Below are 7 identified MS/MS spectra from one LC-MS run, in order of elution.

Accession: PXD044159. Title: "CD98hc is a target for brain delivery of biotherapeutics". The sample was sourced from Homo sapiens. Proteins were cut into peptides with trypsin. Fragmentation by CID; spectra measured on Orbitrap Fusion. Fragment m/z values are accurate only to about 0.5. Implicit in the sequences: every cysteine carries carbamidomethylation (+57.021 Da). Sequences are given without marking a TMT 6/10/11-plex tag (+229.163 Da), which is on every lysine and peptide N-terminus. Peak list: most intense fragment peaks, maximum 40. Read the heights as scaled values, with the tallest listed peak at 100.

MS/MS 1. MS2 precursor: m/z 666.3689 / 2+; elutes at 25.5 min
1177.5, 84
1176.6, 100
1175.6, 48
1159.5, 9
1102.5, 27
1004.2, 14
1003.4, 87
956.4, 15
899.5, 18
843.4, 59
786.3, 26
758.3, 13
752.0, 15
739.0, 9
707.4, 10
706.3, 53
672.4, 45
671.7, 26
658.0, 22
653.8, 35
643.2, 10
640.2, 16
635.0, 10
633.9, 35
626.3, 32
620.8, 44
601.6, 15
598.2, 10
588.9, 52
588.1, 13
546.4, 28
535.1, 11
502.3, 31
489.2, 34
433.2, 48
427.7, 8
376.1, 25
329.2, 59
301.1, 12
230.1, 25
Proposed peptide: VCHCLGK (99%)
Elemental formula: C51[13C]8H100N14[15N]2O14S2
Theoretical neutral mass: 1330.7255 Da
Mass error: -1.7 ppm
Marked peaks: 376.1 -> y1+ | 433.2 -> y2+ | 546.4 -> y3+ | 706.3 -> y4+ | 843.4 -> y5+ | 1003.4 -> y6+ | 502.3 -> y6++ | 329.2 -> b1+ | 489.2 -> b2+ | 626.3 -> b3+ | 786.3 -> b4+ | 899.5 -> b5+ | 956.4 -> b6+ | 301.1 -> a1+ | 598.2 -> a3+ | 758.3 -> a4+ | 707.4 -> y4+ iso1 | 1004.2 -> y6+ iso1

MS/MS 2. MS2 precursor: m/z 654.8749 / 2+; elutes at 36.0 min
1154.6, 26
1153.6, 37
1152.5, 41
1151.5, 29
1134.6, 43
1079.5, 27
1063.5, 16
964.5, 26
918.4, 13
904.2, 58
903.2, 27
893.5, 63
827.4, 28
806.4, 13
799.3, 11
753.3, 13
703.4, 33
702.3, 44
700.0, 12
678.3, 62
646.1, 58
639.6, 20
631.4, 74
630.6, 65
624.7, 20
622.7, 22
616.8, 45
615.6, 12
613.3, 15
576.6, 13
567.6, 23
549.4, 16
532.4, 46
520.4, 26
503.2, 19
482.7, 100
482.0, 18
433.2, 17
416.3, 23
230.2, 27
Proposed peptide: WSQPVHVAR (99%)
Elemental formula: C57[13C]4H94N17[15N]O14
Theoretical neutral mass: 1307.7301 Da
Mass error: +3.9 ppm
Organism: Homo sapiens
Marked peaks: 678.3 -> y6+ | 806.4 -> y7+ | 893.5 -> y8+ | 416.3 -> b1+ | 503.2 -> b2+ | 631.4 -> b3+ | 827.4 -> b5+ | 964.5 -> b6+ | 1063.5 -> b7+ | 532.4 -> b7++ | 1134.6 -> b8+ | 613.3 -> b3-H2O+ | 482.7 -> b6++ or y4+ | 646.1 -> parent-H2O++

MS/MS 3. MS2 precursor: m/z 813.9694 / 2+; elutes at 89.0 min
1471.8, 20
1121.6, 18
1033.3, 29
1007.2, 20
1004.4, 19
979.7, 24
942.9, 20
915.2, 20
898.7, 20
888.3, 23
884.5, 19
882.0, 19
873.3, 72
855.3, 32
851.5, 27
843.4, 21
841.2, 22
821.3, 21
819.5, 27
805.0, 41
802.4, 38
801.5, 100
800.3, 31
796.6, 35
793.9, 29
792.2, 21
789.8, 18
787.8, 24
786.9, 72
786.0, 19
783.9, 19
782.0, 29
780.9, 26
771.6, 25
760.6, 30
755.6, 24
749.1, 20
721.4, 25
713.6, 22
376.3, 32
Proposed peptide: IQSYSPQAFK (90%)
Elemental formula: C70[13C]8H121N15[15N]2O20
Theoretical neutral mass: 1625.9183 Da
Mass error: +3.7 ppm
Organism: Homo sapiens
Marked peaks: 376.3 -> y1+ | 819.5 -> y5+ | 721.4 -> b4+ | 1033.3 -> b7+ | 805.0 -> parent-H2O++

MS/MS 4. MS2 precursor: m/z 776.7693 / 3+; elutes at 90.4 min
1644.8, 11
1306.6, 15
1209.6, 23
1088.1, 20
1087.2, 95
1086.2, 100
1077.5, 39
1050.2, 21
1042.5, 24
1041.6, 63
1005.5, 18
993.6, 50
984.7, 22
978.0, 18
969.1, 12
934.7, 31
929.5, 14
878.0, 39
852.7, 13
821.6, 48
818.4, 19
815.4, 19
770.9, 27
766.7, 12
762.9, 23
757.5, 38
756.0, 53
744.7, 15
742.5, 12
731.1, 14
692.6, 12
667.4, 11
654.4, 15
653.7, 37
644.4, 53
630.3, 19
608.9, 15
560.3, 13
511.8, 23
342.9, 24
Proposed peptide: LQGRPSPGPPAPEQLLSQAR (99%)
Elemental formula: C99[13C]4H171N30[15N]O30
Theoretical neutral mass: 2327.2913 Da
Mass error: -2.2 ppm
Organism: Homo sapiens
Marked peaks: 815.4 -> y7+ | 1041.6 -> y9+ | 1209.6 -> y11+ | 1306.6 -> y12+ | 653.7 -> y12++ | 731.1 -> y14++ | 1644.8 -> y16+ | 929.5 -> y18++ | 993.6 -> y19++ | 342.9 -> b4++ | 511.8 -> b8++ | 560.3 -> b9++ | 608.9 -> b10++ | 644.4 -> b11++ | 757.5 -> b13++ | 821.6 -> b14++ | 878.0 -> b15++ | 934.7 -> b16++ | 978.0 -> b17++ | 1077.5 -> b19++ | 984.7 -> y19-H2O++ | 667.4 -> b4-NH3+ | 1005.5 -> b8-NH3+ | 969.1 -> b17-H2O++ | 770.9 -> parent-H2O+++ | 1042.5 -> y9+ iso1

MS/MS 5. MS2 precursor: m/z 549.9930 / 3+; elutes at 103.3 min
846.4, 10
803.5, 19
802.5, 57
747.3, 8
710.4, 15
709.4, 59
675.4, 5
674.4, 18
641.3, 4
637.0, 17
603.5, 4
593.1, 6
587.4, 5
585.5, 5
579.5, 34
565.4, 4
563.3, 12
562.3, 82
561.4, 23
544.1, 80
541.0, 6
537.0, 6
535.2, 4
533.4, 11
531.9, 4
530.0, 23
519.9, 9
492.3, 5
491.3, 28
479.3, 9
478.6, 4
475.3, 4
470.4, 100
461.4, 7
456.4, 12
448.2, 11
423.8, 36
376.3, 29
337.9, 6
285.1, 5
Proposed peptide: AFIIQHFADK (99%)
Elemental formula: C73[13C]8H124N16[15N]2O18
Theoretical neutral mass: 1646.9550 Da
Mass error: +1.3 ppm
Organism: Homo sapiens
Marked peaks: 376.3 -> y1+ | 491.3 -> y2+ | 562.3 -> y3+ | 709.4 -> y4+ | 846.4 -> y5+ | 423.8 -> y5++ | 448.2 -> b2+ | 561.4 -> b3+ | 802.5 -> b5+ | 470.4 -> b6++ | 579.5 -> b8++ | 637.0 -> b9++ | 461.4 -> b6-H2O++ | 533.4 -> a3+ | 674.4 -> b4+ or y9++ | 492.3 -> y2+ iso1 | 563.3 -> y3+ iso1 | 710.4 -> y4+ iso1 | 803.5 -> b5+ iso1

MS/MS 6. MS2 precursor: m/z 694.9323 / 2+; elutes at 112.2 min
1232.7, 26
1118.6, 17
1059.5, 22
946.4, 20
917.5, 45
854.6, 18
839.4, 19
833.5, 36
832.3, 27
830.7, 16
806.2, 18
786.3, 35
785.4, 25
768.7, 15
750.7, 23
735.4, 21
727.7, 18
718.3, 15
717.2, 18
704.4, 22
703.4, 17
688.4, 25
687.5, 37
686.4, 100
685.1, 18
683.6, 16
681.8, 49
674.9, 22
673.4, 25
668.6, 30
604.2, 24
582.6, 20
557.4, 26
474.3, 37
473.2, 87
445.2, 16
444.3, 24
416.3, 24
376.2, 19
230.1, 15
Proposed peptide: TLIEVMPK (99%)
Elemental formula: C58[13C]8H115N11[15N]2O16S
Theoretical neutral mass: 1387.8515 Da
Mass error: -1.0 ppm
Organism: Homo sapiens
Marked peaks: 376.2 -> y1+ | 473.2 -> y2+ | 604.2 -> y3+ | 703.4 -> y4+ | 832.3 -> y5+ | 444.3 -> b2+ | 557.4 -> b3+ | 785.4 -> b5+ | 416.3 -> a2+ | 474.3 -> y2+ iso1

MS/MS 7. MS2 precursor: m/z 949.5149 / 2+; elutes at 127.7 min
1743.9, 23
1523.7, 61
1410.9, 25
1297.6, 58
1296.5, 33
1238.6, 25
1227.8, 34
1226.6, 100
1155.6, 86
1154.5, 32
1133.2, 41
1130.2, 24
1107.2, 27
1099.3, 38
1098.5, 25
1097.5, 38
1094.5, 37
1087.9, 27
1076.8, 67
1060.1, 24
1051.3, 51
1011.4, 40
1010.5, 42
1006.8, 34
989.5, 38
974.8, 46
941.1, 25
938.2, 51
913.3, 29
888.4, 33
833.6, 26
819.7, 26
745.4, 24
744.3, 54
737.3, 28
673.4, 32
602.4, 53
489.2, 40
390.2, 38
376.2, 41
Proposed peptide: CVLAAGSPFFQDK (99%)
Elemental formula: C81[13C]8H138N18[15N]2O23S
Theoretical neutral mass: 1897.0174 Da
Mass error: -1.1 ppm
Marked peaks: 376.2 -> y1+ | 913.3 -> y5+ | 1010.5 -> y6+ | 1097.5 -> y7+ | 1154.5 -> y8+ | 1296.5 -> y10+ | 390.2 -> b1+ | 489.2 -> b2+ | 602.4 -> b3+ | 673.4 -> b4+ | 744.3 -> b5+ | 888.4 -> b7+ | 745.4 -> b5+ iso1 | 1098.5 -> y7+ iso1